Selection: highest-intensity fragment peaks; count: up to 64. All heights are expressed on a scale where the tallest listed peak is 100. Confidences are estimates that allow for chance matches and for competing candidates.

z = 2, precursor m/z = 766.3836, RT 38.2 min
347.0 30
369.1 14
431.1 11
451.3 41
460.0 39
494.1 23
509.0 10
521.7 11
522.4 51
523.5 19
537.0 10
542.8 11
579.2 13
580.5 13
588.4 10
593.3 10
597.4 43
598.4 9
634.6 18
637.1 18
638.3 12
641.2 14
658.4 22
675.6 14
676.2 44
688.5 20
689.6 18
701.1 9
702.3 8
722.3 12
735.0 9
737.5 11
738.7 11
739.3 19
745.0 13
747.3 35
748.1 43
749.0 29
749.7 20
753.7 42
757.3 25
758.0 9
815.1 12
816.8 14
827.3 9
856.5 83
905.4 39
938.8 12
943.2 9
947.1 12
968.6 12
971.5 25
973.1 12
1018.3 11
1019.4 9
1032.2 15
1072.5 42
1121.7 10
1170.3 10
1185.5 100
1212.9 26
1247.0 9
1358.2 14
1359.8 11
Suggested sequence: WC(+57.02)LTDPAEVTIAR
Assignment confidence: 99%
PTMs: carbamidomethylation on C2; Formula: C67H106N18O21S; Calculated mass: 1530.7501 Da; Precursor error: +1.7 ppm; Explained intensity: 34%; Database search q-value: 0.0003; Precursor neutral mass: 1530.753 Da
Assignments:
| m/z | ion |
|---|---|
| 688.5 | y6 |
| 856.5 | y8 |
| 971.5 | y9 |
| 1072.5 | y10 |
| 537.0 | y10 2+ |
| 1185.5 | y11 |
| 593.3 | y11 2+ |
| 347.0 | b2 |
| 676.2 | b5 |
| 658.4 | b5-H2O |
| 460.0 | b3 or y4 |
| 757.3 | precursor-H2O 2+ |

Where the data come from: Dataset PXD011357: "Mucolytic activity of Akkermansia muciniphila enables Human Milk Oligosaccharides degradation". Sample from Akkermansia muciniphila ATCC BAA-835. Experimental condition: strain: Muc T (ATCC BAA-835); material: cells; genotype: wild type; medium: basal medium with 0.5% purified mucin; time: 15 h. Enzymatic digestion was performed using trypsin. Run on LTQ Orbitrap, fragmented with CID. Fragment masses are of low resolution, good to about 0.5 m/z.